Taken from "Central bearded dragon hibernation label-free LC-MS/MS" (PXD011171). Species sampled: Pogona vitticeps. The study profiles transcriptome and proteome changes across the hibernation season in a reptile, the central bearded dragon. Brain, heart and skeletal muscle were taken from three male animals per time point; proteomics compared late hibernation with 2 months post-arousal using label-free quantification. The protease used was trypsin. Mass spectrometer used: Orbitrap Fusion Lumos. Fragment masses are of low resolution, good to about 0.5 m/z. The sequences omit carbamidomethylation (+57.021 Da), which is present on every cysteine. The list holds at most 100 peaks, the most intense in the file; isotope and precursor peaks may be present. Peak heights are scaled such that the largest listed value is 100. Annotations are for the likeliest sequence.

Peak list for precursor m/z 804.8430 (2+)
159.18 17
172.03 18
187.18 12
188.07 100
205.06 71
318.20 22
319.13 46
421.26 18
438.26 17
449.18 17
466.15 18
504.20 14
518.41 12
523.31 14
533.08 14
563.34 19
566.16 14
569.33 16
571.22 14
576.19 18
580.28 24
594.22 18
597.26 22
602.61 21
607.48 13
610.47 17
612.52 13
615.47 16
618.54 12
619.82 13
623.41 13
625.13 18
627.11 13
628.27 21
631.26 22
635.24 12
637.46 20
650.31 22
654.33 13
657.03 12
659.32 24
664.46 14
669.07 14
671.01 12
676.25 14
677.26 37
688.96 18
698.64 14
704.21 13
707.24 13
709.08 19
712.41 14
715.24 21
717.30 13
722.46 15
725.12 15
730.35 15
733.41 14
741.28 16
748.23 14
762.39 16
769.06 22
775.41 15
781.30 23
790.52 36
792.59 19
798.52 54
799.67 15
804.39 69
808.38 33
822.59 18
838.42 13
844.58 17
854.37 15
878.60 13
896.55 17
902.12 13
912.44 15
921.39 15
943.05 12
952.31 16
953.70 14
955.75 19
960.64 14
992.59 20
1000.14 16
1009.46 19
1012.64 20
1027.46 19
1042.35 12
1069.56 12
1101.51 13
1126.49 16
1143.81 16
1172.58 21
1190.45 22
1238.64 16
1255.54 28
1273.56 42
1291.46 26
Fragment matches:
159.18: imm. W
172.03: b(2)
188.07: y(1)-NH3
205.06: y(1)
318.20: y(2)
319.13: b(3)
438.26: a(4)
449.18: b(4)-NH3
466.15: b(4)
569.33: a(5)
580.28: b(5)-NH3
597.26: b(5)
654.33: b(6)
781.30: b(8)-NH3
952.31: b(10)-H2O
1027.46: b(11)
1190.45: b(12)
1273.56: b(13)-H2O
1291.46: b(13)
Sequence: GNFFMGGSDGGYTIW 99%
Calculated monoisotopic mass: 1607.6715 Da
Mass error: -0.0 ppm
Matched intensity: 28%
Cleavages seen: 9 of 14
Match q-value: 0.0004
Source protein: DAZ-associated protein 2 (DAZAP2, A0ABM5FP51)
Protein positions: 154-168
Species: Pogona vitticeps
Measured neutral mass: 1607.671 Da
Stretches of unproven order: G1-N2, G7-G11